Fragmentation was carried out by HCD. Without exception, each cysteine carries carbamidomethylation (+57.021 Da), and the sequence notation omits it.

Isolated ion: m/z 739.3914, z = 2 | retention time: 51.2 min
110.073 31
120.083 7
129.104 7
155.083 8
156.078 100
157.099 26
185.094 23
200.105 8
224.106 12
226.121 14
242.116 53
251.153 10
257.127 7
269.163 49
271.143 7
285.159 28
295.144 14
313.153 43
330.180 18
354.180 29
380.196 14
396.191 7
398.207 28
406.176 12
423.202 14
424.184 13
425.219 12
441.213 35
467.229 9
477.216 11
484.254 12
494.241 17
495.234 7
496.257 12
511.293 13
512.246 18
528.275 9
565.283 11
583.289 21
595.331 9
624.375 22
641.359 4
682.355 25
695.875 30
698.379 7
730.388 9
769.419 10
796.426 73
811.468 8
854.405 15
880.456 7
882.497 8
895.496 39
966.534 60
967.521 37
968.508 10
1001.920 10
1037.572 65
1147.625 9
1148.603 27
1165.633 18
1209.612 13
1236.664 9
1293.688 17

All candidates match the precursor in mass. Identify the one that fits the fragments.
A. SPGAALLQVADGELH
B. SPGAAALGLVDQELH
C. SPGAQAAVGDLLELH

C (SPGAQAAVGDLLELH). Matching b and y ions: 11 for A, 11 for B and 22 for C.

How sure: almost certain
Ions assigned: 156.08: y1, 796.43: y7, 1037.57: y10, 966.53: y9, 242.12: b3, 269.16: y2, 313.15: b4, 895.50: y8, 441.21: b5, 110.07: imm. H, 695.88: y14^2, 354.18: int(PGAQ), 285.16: a4, 398.21: y3, 1148.60: y11-NH3, 157.10: a2, 682.36: b8, 185.09: b2, 624.38: y5, 583.29: b7, 512.25: b6, 1165.63: y11, 1293.69: y13, 494.24: b6-H2O, 854.41: b10, 295.14: b4-H2O, 226.12: int(PGA), 380.20: y3-H2O, 423.20: b5-H2O, 511.29: y4, 1209.61: b13, 424.18: b5-NH3, 224.11: b3-H2O, 425.22: int(PGAQA), 496.26: int(PGAQAA), 484.25: a6, 565.28: b7-H2O, 251.15: y2-H2O, 1147.63: y11-H2O, 730.39: precursor-H2O^2, 1236.66: y12, 155.08: int(PG), 200.11: int(AQ), 257.13: int(GAQ), 271.14: int(AQA)